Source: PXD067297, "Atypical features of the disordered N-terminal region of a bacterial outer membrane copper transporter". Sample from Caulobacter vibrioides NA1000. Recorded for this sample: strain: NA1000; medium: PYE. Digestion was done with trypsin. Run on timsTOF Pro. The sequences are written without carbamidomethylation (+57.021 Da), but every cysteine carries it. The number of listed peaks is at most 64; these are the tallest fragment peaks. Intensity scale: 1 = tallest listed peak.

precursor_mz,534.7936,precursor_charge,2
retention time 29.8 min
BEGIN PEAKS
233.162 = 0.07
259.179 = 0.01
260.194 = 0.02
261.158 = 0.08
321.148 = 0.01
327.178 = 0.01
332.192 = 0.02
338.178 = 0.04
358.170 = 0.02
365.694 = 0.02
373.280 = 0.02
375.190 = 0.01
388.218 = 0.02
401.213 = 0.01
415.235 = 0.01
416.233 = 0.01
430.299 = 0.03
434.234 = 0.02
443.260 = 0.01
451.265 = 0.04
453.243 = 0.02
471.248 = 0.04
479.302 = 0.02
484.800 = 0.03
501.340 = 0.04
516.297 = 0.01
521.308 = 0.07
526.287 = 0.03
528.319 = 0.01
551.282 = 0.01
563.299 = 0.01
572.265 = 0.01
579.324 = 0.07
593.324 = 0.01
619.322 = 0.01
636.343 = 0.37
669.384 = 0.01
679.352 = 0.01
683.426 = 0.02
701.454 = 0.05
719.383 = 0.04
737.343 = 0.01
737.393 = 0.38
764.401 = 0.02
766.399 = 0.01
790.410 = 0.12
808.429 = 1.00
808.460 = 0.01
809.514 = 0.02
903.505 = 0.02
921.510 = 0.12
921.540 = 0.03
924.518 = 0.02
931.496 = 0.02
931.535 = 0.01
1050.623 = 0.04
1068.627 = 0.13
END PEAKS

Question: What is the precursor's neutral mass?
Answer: Subtract 1.00728 from the m/z and multiply the result by 2: 1067.573 Da.

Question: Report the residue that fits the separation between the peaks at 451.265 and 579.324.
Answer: Observed difference: 128.059. Matching residue: glutamine (Q). Residue mass: 128.059.

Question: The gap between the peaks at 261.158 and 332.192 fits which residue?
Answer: Observed difference: 71.034. Matching residue: alanine (A). Residue mass: 71.037.

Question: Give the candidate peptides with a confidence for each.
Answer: FLATGQLYR
ID confidence: almost certain, 99%
Competing matches: nothing close

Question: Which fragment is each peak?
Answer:
ion	m/z
y2+	338.178
y3+	451.265
y4+	579.324
y5+	636.343
y6+	737.393
y7+	808.429
y8+	921.510
b2+	261.158
b3+	332.192
y3-NH3+	434.234
y5-NH3+	619.322
y6-H2O+	719.383
y7-H2O+	790.410
y8-H2O+	903.505
b4-H2O+	415.235
a2+	233.162
parent-NH3++	526.287
internal-ATGQ	358.170